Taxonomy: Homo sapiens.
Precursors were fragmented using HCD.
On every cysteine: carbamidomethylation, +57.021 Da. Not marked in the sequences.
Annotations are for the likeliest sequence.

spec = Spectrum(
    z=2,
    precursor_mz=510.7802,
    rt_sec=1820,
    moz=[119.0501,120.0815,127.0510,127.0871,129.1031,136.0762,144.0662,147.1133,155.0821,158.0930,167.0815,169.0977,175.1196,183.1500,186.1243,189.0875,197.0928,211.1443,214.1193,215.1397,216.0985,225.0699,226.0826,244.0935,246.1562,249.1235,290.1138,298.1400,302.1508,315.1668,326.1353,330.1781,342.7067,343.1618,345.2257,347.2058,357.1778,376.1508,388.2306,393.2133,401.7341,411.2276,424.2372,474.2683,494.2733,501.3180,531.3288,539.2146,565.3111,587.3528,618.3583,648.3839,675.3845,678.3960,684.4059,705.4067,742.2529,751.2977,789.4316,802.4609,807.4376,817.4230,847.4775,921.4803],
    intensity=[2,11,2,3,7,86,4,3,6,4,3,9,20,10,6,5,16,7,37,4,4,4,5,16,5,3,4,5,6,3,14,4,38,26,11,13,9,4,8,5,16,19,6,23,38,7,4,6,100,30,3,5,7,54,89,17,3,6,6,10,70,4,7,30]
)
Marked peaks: y1 +R (175.1196), y2 +A (246.1562), y3 +T (347.2058), y4 +F (494.2733), y5 +A (565.3111), y6 +L (678.3960), y7 +E (807.4376), y8 +N (921.4803), b2 +VN (214.1193), b3 +E (343.1618), y1-NH3 (158.0930), y3-NH3 (330.1781), y7-H2O (789.4316), b2-NH3 (197.0928), b3-NH3 (326.1353), a2 (186.1243), a3 (315.1668), NE-CO internal (216.0985), NE-H2O internal (226.0826), NE internal (244.0935), FT internal (249.1235), NEL internal (357.1778), imm(F) (120.0815)
Candidate sequences: {"VNELAFTAR": "99%"}
Modified residues: none
Calculated mass: 1019.5400 Da
Error: +5.7 ppm
Share of listed intensity explained: 50%
Bonds covered: 8 of 8
Taxon: Homo sapiens
Residues the ladder does not order: none